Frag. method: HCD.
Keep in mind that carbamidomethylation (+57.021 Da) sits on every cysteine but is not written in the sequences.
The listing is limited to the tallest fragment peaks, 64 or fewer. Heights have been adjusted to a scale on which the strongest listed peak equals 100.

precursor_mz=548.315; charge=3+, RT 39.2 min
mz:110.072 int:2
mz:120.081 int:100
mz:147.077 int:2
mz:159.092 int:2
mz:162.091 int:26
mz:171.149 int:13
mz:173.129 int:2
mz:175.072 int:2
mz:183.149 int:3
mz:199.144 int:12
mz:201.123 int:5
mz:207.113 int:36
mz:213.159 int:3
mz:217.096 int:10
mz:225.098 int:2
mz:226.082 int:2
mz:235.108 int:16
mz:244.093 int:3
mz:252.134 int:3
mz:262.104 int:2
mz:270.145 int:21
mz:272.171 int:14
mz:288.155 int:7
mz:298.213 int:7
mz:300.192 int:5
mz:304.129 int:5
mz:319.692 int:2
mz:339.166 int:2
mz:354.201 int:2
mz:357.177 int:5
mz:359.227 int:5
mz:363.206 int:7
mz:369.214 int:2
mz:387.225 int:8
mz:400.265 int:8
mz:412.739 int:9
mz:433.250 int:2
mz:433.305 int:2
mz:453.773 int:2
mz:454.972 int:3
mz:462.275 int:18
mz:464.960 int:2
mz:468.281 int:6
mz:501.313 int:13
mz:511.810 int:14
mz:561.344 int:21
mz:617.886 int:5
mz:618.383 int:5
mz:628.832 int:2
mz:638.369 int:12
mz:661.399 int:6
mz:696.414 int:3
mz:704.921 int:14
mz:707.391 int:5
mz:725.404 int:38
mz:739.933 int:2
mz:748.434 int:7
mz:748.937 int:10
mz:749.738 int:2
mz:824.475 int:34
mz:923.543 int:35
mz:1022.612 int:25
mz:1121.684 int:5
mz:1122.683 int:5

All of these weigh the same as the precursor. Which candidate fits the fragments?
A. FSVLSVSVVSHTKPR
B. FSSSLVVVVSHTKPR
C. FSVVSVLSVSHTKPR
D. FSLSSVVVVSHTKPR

The answer is FSSSLVVVVSHTKPR, option B.

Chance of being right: 99%
Ion assignments:
  110.072 imm. H
  120.081 imm. F
  147.077 int(SS-CO)
  171.149 int(VV-CO)
  173.129 int(SL-CO)
  175.072 int(SS)
  199.144 int(VV)
  201.123 int(SL)
  207.113 a2
  213.159 int(LV)
  217.096 b2-H2O
  225.098 int(SH)
  235.108 b2
  244.093 int(SSS-H2O)
  262.104 int(SSS)
  270.145 int(SSL-H2O)
  272.171 y2
  288.155 int(SSL)
  298.213 int(VVV)
  300.192 int(SLV)
  304.129 b3-H2O
  319.692 y5++
  354.201 y6-H2O++
  363.206 y6++
  387.225 int(SSLV)
  400.265 y3
  412.739 y7++
  462.275 y8++
  501.313 y4
  511.810 y9++
  561.344 y10++
  617.886 y11++
  618.383 y11++ iso1
  638.369 y5
  661.399 y12++
  704.921 y13++
  707.391 y6-H2O
  725.404 y6
  748.434 y14++
  748.937 y14++ iso1
  824.475 y7
  923.543 y8
  1022.612 y9
  1121.684 y10
  1122.683 y10 iso1